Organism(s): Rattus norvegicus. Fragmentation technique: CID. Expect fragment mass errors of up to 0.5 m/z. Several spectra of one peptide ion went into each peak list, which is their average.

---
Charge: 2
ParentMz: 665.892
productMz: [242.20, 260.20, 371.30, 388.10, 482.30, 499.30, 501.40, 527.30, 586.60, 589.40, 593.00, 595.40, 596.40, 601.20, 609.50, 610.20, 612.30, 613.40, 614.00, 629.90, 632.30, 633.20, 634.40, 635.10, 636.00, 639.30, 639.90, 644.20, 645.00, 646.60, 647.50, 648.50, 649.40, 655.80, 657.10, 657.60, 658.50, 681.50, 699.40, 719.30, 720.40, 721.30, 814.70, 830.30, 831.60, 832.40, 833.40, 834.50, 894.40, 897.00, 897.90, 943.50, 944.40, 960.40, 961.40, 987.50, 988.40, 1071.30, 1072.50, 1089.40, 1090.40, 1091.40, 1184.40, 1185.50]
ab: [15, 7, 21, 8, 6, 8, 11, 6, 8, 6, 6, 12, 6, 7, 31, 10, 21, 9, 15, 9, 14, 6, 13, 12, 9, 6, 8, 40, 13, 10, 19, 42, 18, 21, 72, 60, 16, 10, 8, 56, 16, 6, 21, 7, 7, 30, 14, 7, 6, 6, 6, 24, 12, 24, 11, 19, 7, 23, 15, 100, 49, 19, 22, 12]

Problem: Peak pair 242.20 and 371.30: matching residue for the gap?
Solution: The difference is 129.10, which corresponds to glutamate (E), residue mass 129.04.

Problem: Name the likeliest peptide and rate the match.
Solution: LKEQLSMLQLK - almost certain, 99%

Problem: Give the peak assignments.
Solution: y9 1089.40; p-H2O++ 657.10; p-NH3++ 657.60; y6 719.30; y9 iso1 1090.40; y10++ 609.50; y7 832.40; y8 960.40; b8 943.50; b10 1184.40; b3 371.30; b5 612.30; y6 iso1 720.40; b2 242.20; y5 632.30; y7 iso1 833.40; b10 iso1 1185.50; b8 iso1 944.40; b5-NH3 595.40; y8 iso1 961.40; y4 501.40; b5 iso1 613.40; b6 699.40; y3 388.10; b4 499.30; b7 830.30; y2 260.20; y5 iso1 633.20; b4-NH3 482.30

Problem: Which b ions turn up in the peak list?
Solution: b2, b3, b4, b5, b6, b7, b8 and b10.

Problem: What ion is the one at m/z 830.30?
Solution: m/z 830.30 is due to b7, that is, the first 7 residues (LKEQLSM), charge 1+.